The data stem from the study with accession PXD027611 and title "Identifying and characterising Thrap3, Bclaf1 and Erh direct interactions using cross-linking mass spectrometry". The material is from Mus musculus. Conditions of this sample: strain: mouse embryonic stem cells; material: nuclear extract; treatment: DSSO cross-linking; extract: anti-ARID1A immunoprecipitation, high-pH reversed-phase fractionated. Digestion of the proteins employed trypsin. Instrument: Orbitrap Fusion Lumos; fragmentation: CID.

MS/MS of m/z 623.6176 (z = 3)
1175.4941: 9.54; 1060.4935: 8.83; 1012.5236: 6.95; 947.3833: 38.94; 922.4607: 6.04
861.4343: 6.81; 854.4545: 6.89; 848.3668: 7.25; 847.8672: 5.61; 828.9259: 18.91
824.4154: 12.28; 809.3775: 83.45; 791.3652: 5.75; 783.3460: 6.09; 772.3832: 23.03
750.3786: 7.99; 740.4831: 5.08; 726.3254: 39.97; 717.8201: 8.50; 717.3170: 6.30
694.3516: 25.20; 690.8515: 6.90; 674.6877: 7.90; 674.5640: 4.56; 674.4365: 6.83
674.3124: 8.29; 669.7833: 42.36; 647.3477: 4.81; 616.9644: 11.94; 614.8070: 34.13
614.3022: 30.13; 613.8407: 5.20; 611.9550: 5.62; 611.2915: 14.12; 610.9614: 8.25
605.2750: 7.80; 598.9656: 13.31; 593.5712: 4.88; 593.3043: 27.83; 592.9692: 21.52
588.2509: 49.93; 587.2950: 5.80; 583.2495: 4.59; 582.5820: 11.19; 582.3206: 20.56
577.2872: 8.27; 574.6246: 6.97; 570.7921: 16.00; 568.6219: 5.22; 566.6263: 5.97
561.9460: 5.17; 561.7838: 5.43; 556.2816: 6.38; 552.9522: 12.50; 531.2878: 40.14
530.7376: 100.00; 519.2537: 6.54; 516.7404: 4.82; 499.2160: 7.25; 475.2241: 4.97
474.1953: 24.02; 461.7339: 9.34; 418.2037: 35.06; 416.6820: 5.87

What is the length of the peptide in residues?
Residue count: 15.

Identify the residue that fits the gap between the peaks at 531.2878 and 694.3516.
They sit 163.0638 apart, and that matches tyrosine (Y) (residue mass 163.0633).

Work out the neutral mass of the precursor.
1867.831 Da, the result of (m/z minus 1.00728) times 3.

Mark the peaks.
b7++	416.6820
y3	418.2037
y7++	461.7339
b8++	474.1953
b9++	530.7376
y4	531.2878
b10++	588.2509
b11++	669.7833
y5	694.3516
b12-H2O++	717.3170
b12-H2O++ isotope	717.8201
b12++	726.3254
b13++	783.3460
y6-H2O	791.3652
y6	809.3775
b14++	847.8672
y14-NH3++	848.3668
y7	922.4607
b8	947.3833
b10	1175.4941

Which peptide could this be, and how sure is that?
RPYNDDADIDYINER
ID confidence: near certain

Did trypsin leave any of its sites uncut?
None present.

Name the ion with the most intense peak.
The peak at m/z 530.7376 is the ion b9++, which here means the first 9 residues (RPYNDDADI), charge 2+.

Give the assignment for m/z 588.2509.
m/z 588.2509 represents b10++, namely the first 10 residues (RPYNDDADID), charge 2+.